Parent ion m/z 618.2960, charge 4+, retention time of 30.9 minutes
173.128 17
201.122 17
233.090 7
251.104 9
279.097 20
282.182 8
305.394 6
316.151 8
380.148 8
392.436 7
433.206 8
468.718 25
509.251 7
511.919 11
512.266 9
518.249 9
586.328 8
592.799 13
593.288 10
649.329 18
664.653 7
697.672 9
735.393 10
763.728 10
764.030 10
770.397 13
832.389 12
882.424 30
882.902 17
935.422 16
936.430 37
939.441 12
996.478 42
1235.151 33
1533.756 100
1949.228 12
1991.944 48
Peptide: YDTVDITEPGKESEKELM[Oxidation]QNK [probable]
Mods: oxidation on M18
Molecular formula: C104H168N26O41S
Matched intensity: 56%
Backbone bonds with an ion: 7 of 20
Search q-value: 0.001
Source protein: SH3 domain-binding glutamic acid-rich protein homolog (Sh3beta, Q9NFP5)
Position in protein: 34-54
Measured neutral mass: 2469.155 Da
Explained peaks:
173.128 → int(TV-CO)
201.122 → int(TV)
251.104 → a2
279.097 → b2
316.151 → int(DTV)
380.148 → b3
509.251 → y8-H2O^2
511.919 → y13^3
518.249 → y8^2
649.329 → y5
664.653 → y17^3
697.672 → y18^3
882.424 → y15^2
996.478 → y17^2
1533.756 → y13
1991.944 → y17

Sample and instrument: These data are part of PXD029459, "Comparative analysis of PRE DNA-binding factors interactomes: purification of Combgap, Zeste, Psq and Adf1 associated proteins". The sample originates from Drosophila melanogaster. The proteins underwent trypsin digestion. The instrument was Orbitrap Fusion Lumos.